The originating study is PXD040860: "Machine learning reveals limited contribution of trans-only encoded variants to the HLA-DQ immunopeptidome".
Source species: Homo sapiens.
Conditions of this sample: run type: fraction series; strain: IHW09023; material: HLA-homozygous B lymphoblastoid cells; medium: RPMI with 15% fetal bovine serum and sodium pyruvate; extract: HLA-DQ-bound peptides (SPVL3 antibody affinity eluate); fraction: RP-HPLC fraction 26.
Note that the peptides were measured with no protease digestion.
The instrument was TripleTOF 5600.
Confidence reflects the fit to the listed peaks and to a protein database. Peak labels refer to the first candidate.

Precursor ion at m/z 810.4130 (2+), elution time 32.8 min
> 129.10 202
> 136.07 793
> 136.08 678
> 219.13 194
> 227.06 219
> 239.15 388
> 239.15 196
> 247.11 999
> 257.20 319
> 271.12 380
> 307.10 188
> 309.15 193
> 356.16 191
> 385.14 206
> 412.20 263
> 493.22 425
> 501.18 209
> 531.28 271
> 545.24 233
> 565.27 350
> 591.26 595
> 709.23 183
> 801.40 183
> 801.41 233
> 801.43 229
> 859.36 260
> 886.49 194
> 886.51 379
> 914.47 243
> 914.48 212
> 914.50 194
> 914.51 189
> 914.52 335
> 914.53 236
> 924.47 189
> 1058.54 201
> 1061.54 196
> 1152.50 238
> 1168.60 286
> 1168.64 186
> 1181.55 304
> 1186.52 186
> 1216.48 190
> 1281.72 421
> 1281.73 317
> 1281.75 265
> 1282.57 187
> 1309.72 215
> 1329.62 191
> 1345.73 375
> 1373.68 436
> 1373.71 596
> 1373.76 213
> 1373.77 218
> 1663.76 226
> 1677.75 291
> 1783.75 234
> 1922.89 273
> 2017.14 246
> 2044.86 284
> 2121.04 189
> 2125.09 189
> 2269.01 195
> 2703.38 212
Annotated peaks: 247.11 -> y2 | 591.26 -> b5 | 801.41 -> b7 | 914.50 -> b8 | 1061.54 -> b9 | 531.28 -> b9 2+ | 1373.71 -> b12 | 271.12 -> b2-NH3 | 1309.72 -> b12-CH4SO | 886.51 -> a8 | 1345.73 -> a12 | 801.40 -> precursor-H2O 2+
Candidate: MRMATPLLM[Oxidation]QALPM
ID confidence: fairly confident
Mass error: +2.9 ppm
Explained intensity: 25%
Species: Homo sapiens
Precursor neutral mass: 1618.811 Da